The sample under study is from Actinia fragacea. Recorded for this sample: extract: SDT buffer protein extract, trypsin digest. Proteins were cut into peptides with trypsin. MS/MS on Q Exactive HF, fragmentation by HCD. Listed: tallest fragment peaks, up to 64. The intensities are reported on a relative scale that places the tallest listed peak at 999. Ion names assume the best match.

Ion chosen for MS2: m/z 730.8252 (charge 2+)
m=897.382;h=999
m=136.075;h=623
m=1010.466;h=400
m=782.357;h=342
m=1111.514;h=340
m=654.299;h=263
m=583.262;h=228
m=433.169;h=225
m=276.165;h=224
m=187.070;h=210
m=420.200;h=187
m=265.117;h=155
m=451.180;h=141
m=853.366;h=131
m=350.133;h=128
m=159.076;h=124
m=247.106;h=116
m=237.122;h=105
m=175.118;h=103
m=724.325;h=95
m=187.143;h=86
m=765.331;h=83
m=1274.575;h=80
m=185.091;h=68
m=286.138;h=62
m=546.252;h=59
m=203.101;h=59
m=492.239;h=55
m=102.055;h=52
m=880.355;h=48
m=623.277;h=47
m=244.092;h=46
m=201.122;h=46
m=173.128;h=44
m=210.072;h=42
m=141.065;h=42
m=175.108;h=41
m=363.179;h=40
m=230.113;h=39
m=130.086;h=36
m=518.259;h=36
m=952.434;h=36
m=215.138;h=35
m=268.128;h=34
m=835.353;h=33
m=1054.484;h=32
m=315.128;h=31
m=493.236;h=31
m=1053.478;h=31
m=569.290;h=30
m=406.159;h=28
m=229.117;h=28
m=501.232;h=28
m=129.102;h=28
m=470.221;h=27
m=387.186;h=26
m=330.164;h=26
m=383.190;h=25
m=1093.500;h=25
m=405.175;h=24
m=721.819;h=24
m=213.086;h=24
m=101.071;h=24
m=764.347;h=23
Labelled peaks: 897.382 y8, 136.075 Imm-Y, 1010.466 y9, 782.357 y7, 1111.514 y10, 654.299 y6, 583.262 y5, 433.169 b4-H2O, 187.070 b2, 420.200 y4, 265.117 YT internal, 451.180 b4, 350.133 b3, 159.076 a2, 247.106 YT-H2O internal, 237.122 YT-CO internal, 175.118 y1, 187.143 TI-CO internal, 765.331 y7-NH3, 1274.575 y11, 546.252 b5-H2O, 102.055 Imm-E, 880.355 y8-NH3, 244.092 DQ internal, 201.122 ID-CO internal, 363.179 y3, 215.138 TI internal, 315.128 DQA internal, 229.117 ID internal, 330.164 TID internal, 1093.500 y10-H2O, 721.819 prec-H2O++, 101.071 Imm-Q
Sequence: GEYTIDQAYGGMR
Chance of being right: 99%
PTMs: none
Elemental formula: C62H93N17O22S
Bonds covered: 10 of 12
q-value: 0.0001
Stretches of unproven order: G1-E2, G11-M12